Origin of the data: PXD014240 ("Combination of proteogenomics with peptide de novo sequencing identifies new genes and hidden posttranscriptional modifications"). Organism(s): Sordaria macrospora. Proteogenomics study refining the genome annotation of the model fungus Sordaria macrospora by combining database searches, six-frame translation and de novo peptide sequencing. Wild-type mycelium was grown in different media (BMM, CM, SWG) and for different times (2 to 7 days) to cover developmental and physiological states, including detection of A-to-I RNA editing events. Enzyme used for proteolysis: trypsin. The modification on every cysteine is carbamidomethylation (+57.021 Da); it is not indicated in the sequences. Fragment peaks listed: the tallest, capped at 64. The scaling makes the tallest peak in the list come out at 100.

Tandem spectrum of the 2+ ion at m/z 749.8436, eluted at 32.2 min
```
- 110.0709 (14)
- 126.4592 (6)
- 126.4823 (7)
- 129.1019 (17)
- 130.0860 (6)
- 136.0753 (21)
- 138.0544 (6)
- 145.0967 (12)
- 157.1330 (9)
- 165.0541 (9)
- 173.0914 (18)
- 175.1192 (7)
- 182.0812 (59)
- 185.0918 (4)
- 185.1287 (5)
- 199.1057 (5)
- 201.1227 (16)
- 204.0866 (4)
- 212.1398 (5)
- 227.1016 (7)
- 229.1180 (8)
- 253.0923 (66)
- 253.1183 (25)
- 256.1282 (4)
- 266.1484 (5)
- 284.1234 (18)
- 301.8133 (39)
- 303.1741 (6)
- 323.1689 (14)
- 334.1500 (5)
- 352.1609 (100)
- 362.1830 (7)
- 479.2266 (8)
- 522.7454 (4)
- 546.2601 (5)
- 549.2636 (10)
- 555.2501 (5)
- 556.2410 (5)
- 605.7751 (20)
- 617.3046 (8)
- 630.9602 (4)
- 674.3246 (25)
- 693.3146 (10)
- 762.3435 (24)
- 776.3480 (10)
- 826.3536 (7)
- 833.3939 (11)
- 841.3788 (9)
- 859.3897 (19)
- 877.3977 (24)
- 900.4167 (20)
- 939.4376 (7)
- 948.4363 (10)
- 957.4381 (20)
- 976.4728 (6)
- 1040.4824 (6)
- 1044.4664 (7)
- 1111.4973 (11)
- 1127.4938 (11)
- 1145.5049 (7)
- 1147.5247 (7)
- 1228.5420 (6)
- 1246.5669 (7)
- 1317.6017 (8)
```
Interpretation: DHVPPAGPEGSTTAY [99%]
Calculated monoisotopic mass: 1497.6736 Da
Precursor error: -0.6 ppm
Explained intensity: 60%
Cleavages seen: 11 of 14
Protein match: GST N-terminal domain-containing protein (SMACR_00542, A0A8S9A122)
Residues: 56-70
Organism: Sordaria macrospora
Termini: one end was not made by the enzyme
Labelled peaks:
```
- 110.0709 (14) [imm(H)]
- 126.4592 (6) [unassigned]
- 126.4823 (7) [unassigned]
- 129.1019 (17) [unassigned]
- 130.0860 (6) [unassigned]
- 136.0753 (21) [imm(Y)]
- 138.0544 (6) [unassigned]
- 145.0967 (12) [int(TA-CO)]
- 157.1330 (9) [unassigned]
- 165.0541 (9) [unassigned]
- 173.0914 (18) [int(TA)]
- 175.1192 (7) [unassigned]
- 182.0812 (59) [y(1)]
- 185.0918 (4) [unassigned]
- 185.1287 (5) [unassigned]
- 199.1057 (5) [int(PE-CO)]
- 201.1227 (16) [unassigned]
- 204.0866 (4) [unassigned]
- 212.1398 (5) [unassigned]
- 227.1016 (7) [int(PE)]
- 229.1180 (8) [unassigned]
- 253.0923 (66) [b(2)]
- 253.1183 (25) [y(2)]
- 256.1282 (4) [unassigned]
- 266.1484 (5) [int(PPA)]
- 284.1234 (18) [int(GPE)]
- 301.8133 (39) [unassigned]
- 303.1741 (6) [unassigned]
- 323.1689 (14) [int(PPAG)]
- 334.1500 (5) [b(3)-H2O]
- 352.1609 (100) [b(3)]
- 362.1830 (7) [unassigned]
- 479.2266 (8) [b(10)++]
- 522.7454 (4) [b(11)++]
- 546.2601 (5) [b(5)]
- 549.2636 (10) [int(PPAGPE)]
- 555.2501 (5) [unassigned]
- 556.2410 (5) [unassigned]
- 605.7751 (20) [unassigned]
- 617.3046 (8) [b(6)]
- 630.9602 (4) [unassigned]
- 674.3246 (25) [b(7)]
- 693.3146 (10) [unassigned]
- 762.3435 (24) [unassigned]
- 776.3480 (10) [unassigned]
- 826.3536 (7) [unassigned]
- 833.3939 (11) [unassigned]
- 841.3788 (9) [unassigned]
- 859.3897 (19) [unassigned]
- 877.3977 (24) [unassigned]
- 900.4167 (20) [b(9)]
- 939.4376 (7) [b(10)-H2O]
- 948.4363 (10) [unassigned]
- 957.4381 (20) [b(10)]
- 976.4728 (6) [unassigned]
- 1040.4824 (6) [unassigned]
- 1044.4664 (7) [b(11)]
- 1111.4973 (11) [unassigned]
- 1127.4938 (11) [b(12)-H2O]
- 1145.5049 (7) [b(12)]
- 1147.5247 (7) [y(12)]
- 1228.5420 (6) [b(13)-H2O]
- 1246.5669 (7) [b(13)]
- 1317.6017 (8) [b(14)]
```